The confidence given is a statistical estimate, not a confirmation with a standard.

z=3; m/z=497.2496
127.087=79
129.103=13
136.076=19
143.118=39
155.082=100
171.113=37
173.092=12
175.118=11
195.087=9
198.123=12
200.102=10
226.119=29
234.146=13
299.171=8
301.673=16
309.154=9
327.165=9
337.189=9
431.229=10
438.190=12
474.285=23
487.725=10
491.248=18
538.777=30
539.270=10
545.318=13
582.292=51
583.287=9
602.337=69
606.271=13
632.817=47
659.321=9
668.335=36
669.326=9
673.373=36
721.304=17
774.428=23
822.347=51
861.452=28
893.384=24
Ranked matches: {"GPATSGSASTAGAGNRK": "99%"}
Precursor mass error: -0.7 ppm
Intensity explained: 71%
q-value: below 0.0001
From protein: MIF4G domain-containing protein (Esi_0383_0024, D7FZS3)
Protein's organism: Ectocarpus siliculosus
Precursor neutral mass: 1488.727 Da
Residues whose order the peaks leave open: G1-P2, G6-A8, G14-K17
Peak identities: a2 = 127.087, y1-H2O = 129.103, b2 = 155.082, internal AT = 173.092, a3 = 198.123, internal AGA = 200.102, b3 = 226.119, a4 = 299.171, y6++ = 301.673, b4-H2O = 309.154, b4 = 327.165, y7++ = 337.189, y9++ = 431.229, y4 = 474.285, prec-H2O+++ = 491.248, y12++ = 538.777, y5 = 545.318, y13++ = 582.292, y6 = 602.337, y14++ = 632.817, y15-H2O++ = 659.321, y15++ = 668.335, y7 = 673.373, y8 = 774.428, y9 = 861.452

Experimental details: Taxon: Ectocarpus siliculosus. Experimental condition: strain: Ec32; material: histones from isolated nuclei; extract: acid-extracted histones, SDS-PAGE gel band, protease digest. Peptides were generated by digestion with trypsin. Spectra from Q Exactive HF-X, fragmentation method HCD.